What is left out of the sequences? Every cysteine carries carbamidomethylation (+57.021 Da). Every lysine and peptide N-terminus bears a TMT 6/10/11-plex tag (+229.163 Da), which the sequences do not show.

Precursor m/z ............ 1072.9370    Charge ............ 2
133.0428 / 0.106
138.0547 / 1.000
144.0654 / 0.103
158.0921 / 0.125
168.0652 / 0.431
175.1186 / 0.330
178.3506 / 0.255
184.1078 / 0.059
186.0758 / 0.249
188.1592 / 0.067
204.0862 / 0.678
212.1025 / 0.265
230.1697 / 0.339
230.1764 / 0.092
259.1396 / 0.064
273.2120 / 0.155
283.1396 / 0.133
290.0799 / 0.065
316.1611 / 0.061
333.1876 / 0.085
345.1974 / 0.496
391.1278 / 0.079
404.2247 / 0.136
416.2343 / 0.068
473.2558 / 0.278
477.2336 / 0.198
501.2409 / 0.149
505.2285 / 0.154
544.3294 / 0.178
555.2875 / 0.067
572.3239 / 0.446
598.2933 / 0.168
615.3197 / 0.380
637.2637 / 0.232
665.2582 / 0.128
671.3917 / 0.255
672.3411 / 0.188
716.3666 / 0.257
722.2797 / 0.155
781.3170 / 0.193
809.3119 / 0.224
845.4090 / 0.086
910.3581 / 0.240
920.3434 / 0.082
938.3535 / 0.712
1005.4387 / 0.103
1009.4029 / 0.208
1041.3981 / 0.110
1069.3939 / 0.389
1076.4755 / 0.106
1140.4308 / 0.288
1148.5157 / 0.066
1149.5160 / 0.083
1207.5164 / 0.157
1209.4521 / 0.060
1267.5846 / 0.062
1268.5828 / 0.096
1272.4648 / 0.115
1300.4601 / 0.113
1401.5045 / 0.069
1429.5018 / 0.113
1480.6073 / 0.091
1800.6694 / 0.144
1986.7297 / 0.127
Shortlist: {"DCCGSEMACETPNAGTR": 0.99}
Molecular formula: C78[13C]4H134N25[15N]O33S4 | Monoisotopic mass: 2143.8594 Da | Mass error: +0.0 ppm | Bond coverage: 14 of 16 | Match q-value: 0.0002 | Source protein: DDB1- and CUL4-associated factor 5 (DCAF5, Q96JK2) | Location: 882-898 | Taxon: Homo sapiens
Peak assignments: 938.3535 b6, 345.1974 b1, 1069.3939 b7, 615.3197 y6, 230.1697 tag ion, 175.1186 y1, 1140.4308 b8, 212.1025 PN internal, 716.3666 y7, 910.3581 a6, 637.2637 a3, 809.3119 b5, 477.2336 a2, 781.3170 a5, 598.2933 y6-NH3, 1207.5164 y11, 722.2797 b4, 505.2285 b2, 501.2409 y5-NH3, 1800.6694 y16, 404.2247 y4, 283.1396 PNA internal, 665.2582 b3, 158.0921 y1-NH3, 1272.4648 a9, 1429.5018 b10, 1300.4601 b9, 1041.3981 a7, 1076.4755 y10, 133.0428 imm. C(cam), 1005.4387 y9, 1480.6073 y14, 845.4090 y8, 333.1876 y3, 920.3434 b6-H2O, 391.1278 CET internal, 1401.5045 a10, 290.0799 CE internal, 259.1396 y2-NH3, 316.1611 y3-NH3, 184.1078 PN-CO internal

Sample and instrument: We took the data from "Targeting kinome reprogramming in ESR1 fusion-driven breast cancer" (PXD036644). Species listed for the study: Homo sapiens and Mus musculus. Experimental condition: material: patient-derived xenograft tumor; clinical group: ER-positive breast cancer; fraction: 04. For digestion, trypsin was used. How were the spectra acquired? On LTQ Orbitrap, using HCD.